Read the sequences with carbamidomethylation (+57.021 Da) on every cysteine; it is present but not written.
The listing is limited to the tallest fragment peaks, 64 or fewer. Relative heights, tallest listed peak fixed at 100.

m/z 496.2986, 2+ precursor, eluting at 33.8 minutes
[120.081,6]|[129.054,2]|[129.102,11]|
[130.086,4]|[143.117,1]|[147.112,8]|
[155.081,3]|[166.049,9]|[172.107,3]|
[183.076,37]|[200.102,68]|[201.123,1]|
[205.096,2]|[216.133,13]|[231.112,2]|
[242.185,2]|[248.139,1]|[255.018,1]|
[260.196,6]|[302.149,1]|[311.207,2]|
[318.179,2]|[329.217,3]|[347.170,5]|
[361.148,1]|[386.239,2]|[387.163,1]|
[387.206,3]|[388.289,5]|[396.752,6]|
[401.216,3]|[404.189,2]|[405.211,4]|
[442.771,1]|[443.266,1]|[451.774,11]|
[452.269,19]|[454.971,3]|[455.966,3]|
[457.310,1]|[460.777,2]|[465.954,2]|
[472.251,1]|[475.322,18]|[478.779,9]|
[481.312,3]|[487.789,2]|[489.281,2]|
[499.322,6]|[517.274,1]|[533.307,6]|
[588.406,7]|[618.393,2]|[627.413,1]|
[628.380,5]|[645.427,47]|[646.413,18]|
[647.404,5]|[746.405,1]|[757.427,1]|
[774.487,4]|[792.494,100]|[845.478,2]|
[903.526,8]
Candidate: AQFGISKLK
Match probability: 0.99
Runners-up: -
Mods: none
From protein: Thioredoxin domain-containing protein 3 (NME8, Q8N427)
Protein's organism: Homo sapiens
Precursor neutral mass: 990.583 Da
Order taken from the database: none
Identified fragments: imm. F (120.081); y1-H2O+ (129.102); y1-NH3+ (130.086); y1+ (147.112); a2+ (172.107); b2-NH3+ (183.076); b2+ (200.102); IS internal (201.123); FG internal (205.096); SK internal (216.133); y2-H2O+ (242.185); y2+ (260.196); ISK-H2O internal (311.207); FGI internal (318.179); ISK internal (329.217); b3+ (347.170); GISK internal (386.239); b4-NH3+ (387.163); y3+ (388.289); y7++ (396.752); b4+ (404.189); FGIS internal (405.211); y8-H2O++ (451.774); y8-NH3++ (452.269); y4-H2O+ (457.310); y8++ (460.777); y4+ (475.322); precursor-NH3++ (487.789); a5+ (489.281); b5+ (517.274); y5+ (588.406); y6-H2O+ (627.413); y6+ (645.427); y7-H2O+ (774.487); y7+ (792.494); b8+ (845.478); y8-NH3+ (903.526)

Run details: Taxon: Homo sapiens. Proteolysis: trypsin. Fragment ions were generated by HCD.